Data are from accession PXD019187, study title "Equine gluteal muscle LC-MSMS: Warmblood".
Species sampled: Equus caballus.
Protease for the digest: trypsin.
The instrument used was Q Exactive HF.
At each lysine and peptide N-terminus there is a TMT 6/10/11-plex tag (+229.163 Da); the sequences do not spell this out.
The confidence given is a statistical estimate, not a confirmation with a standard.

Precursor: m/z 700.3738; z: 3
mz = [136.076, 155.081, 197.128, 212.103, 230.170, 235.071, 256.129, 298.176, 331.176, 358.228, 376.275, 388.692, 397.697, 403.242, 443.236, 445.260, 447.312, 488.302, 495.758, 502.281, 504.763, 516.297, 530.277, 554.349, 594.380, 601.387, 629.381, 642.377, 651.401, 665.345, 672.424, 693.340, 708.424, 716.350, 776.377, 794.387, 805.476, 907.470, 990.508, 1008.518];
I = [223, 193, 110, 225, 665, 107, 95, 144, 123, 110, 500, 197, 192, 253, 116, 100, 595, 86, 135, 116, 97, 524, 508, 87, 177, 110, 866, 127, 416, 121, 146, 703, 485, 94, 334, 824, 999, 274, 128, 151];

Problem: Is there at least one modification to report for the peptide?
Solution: No, nothing to report.

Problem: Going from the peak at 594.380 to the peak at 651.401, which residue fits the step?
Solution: Between the peaks lies a gap of 57.021, matching glycine (G), for which the residue mass is 57.021.

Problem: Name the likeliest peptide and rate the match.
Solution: DGGAYTLTATNPGGFAK, very high

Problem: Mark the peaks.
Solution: [(136.076, "imm(Y)"), (155.081, "int(PG)"), (212.103, "int(NP)"), (230.170, "cleaved tag"), (376.275, "y1"), (403.242, "y6^2"), (447.312, "y2"), (502.281, "a4"), (530.277, "b4"), (594.380, "y3"), (651.401, "y4"), (665.345, "a5"), (693.340, "b5"), (708.424, "y5"), (776.377, "b6-18"), (794.387, "b6"), (805.476, "y6"), (907.470, "b7"), (990.508, "b8-18"), (1008.518, "b8")]

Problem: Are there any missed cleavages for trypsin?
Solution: There are none.

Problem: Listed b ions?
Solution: b4, b5, b6, b7 and b8.

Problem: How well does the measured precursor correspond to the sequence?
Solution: Taking 700.3773 as the calculated m/z, the error equals -5.0 ppm.

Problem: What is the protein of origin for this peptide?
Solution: Titin (TTN, A0A5F5PKC5), residues 22418 to 22434.